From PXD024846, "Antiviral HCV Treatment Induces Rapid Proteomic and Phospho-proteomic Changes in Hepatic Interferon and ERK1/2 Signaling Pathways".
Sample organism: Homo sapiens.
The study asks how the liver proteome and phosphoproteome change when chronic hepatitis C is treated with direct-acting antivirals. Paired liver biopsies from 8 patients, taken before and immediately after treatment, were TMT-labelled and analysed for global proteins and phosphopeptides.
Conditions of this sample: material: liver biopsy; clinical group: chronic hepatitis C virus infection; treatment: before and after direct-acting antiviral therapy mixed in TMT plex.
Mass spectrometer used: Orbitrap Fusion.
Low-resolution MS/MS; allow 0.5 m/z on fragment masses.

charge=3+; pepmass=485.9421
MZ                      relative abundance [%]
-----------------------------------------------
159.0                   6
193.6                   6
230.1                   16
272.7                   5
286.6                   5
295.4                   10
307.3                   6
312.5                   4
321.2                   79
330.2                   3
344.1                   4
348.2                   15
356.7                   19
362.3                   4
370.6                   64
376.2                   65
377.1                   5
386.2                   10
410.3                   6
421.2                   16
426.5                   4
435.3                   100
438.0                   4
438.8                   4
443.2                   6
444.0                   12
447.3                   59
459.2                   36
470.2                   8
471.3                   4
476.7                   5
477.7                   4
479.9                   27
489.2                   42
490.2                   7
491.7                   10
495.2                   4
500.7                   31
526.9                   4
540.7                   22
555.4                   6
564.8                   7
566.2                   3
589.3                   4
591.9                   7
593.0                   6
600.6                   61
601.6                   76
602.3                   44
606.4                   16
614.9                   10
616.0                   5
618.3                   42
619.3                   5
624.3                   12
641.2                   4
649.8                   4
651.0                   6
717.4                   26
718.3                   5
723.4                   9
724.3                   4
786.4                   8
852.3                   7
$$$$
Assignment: [TMT6plex]-RWS[Phospho]VELK[TMT6plex]
Conf.: 99%
Mods: a TMT 6/10/11-plex tag on the N-terminus, phosphorylation on S3 and a TMT 6/10/11-plex tag on K7; Chemical formula: C58[13C]8H109N14[15N]2O18P; Precursor error: -0.5 ppm; Bonds covered: 6 of 6; Protein match: Perilipin-5 (PLIN5, Q00G26); Protein positions: 138-144; Species: Homo sapiens; Residues whose order the peaks leave open: none
Explained peaks:
376.2,y1 +K[TMT6plex]
489.2,y2 +L
618.3,y3 +E
717.4,y4 +V
386.2,b1 +[TMT6plex]-R
193.6,b1 2+
286.6,b2 2+ +W
540.7,b6 2+
786.4,y5-H3PO4
641.2,b3-H3PO4
321.2,b3-H3PO4 2+
435.3,b5-H3PO4 2+
491.7,b6-H3PO4 2+
370.6,b4-H3PO4 2+ or b3 2+
479.9,p-H2O 3+
159.0,Imm-W
377.1,y1 13C
490.2,y2 13C
619.3,y3 13C
718.3,y4 13C